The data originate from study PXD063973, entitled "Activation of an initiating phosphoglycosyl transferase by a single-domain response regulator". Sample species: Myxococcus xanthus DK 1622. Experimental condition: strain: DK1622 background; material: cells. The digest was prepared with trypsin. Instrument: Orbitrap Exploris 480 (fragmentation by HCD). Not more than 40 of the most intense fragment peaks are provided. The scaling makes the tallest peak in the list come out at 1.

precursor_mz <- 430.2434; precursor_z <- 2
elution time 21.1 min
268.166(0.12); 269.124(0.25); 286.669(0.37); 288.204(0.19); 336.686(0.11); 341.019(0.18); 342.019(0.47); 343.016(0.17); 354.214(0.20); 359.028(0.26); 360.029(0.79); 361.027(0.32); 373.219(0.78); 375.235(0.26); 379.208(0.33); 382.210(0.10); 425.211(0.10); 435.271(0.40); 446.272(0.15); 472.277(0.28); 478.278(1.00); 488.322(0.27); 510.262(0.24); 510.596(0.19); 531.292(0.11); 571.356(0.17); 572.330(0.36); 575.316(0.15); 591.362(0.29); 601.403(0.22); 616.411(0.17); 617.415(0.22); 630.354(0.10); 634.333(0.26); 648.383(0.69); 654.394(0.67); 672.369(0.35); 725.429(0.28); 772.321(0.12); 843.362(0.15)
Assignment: GGPGIVFGR
Confidence: 99%
Precursor neutral mass: 858.472 Da | Cleavage: one end was not made by the enzyme | Residues whose order the peaks leave open: F7-R9
Explained peaks: 268.166 = int. PGI, 269.124 = b4, 354.214 = a5, 373.219 = y7++, 379.208 = y3, 382.210 = b5, 478.278 = y4, 591.362 = y5, 648.383 = y6